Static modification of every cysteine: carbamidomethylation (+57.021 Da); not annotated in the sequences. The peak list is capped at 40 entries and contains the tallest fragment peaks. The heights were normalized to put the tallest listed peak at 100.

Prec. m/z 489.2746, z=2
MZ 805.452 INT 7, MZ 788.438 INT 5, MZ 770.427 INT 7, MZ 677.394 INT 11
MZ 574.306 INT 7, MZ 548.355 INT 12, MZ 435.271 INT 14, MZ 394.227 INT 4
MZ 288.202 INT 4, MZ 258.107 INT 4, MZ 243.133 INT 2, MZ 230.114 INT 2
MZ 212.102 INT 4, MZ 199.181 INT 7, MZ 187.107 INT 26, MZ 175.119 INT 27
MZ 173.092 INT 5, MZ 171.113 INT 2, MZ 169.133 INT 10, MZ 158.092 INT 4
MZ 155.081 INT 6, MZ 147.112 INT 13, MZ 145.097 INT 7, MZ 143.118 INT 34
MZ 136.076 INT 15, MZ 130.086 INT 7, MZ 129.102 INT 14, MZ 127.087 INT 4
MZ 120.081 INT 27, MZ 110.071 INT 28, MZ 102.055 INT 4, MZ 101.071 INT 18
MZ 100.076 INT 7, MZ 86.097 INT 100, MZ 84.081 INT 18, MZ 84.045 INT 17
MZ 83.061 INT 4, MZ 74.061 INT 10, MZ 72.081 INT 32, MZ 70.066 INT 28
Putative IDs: {"ATQEIFLR": "99%"}
Chemical formula: C44H72N12O13
Precursor error: +0.5 ppm
Explained intensity: 52%
Bonds covered: 6 of 7
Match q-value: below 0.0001
Order not fixed by the main ion series: A1-T2
Annotation:
MZ 805.452 INT 7 <y6+>, MZ 788.438 INT 5 <unknown>, MZ 770.427 INT 7 <unknown>, MZ 677.394 INT 11 <y5+>
MZ 574.306 INT 7 <unknown>, MZ 548.355 INT 12 <y4+>, MZ 435.271 INT 14 <y3+>, MZ 394.227 INT 4 <y6-H2O++>
MZ 288.202 INT 4 <y2+>, MZ 258.107 INT 4 <internal QE>, MZ 243.133 INT 2 <internal EI>, MZ 230.114 INT 2 <internal TQ>
MZ 212.102 INT 4 <internal TQ-H2O>, MZ 199.181 INT 7 <unknown>, MZ 187.107 INT 26 <unknown>, MZ 175.119 INT 27 <y1+>
MZ 173.092 INT 5 <b2+>, MZ 171.113 INT 2 <unknown>, MZ 169.133 INT 10 <unknown>, MZ 158.092 INT 4 <y1-NH3+>
MZ 155.081 INT 6 <b2-H2O+>, MZ 147.112 INT 13 <unknown>, MZ 145.097 INT 7 <a2+>, MZ 143.118 INT 34 <unknown>
MZ 136.076 INT 15 <unknown>, MZ 130.086 INT 7 <unknown>, MZ 129.102 INT 14 <unknown>, MZ 127.087 INT 4 <unknown>
MZ 120.081 INT 27 <immonium F>, MZ 110.071 INT 28 <unknown>, MZ 102.055 INT 4 <immonium E>, MZ 101.071 INT 18 <immonium Q>
MZ 100.076 INT 7 <unknown>, MZ 86.097 INT 100 <immonium L/I>, MZ 84.081 INT 18 <unknown>, MZ 84.045 INT 17 <immonium E-H2O>
MZ 83.061 INT 4 <unknown>, MZ 74.061 INT 10 <immonium T>, MZ 72.081 INT 32 <unknown>, MZ 70.066 INT 28 <unknown>

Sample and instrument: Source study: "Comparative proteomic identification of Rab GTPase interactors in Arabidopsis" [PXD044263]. The sample was sourced from Arabidopsis thaliana. The sample: strain: Col-0; material: roots; treatment: naphthyl acetic acid; dose: 5 µM; time: 3 days after treatment (17 days growth); medium: 0.3x Murashige and Skoog, 1% sucrose, liquid; extract: anti-GFP co-immunoprecipitation of crosslinked microsomes. The digesting enzyme was trypsin. What were the spectra measured on? Q Exactive.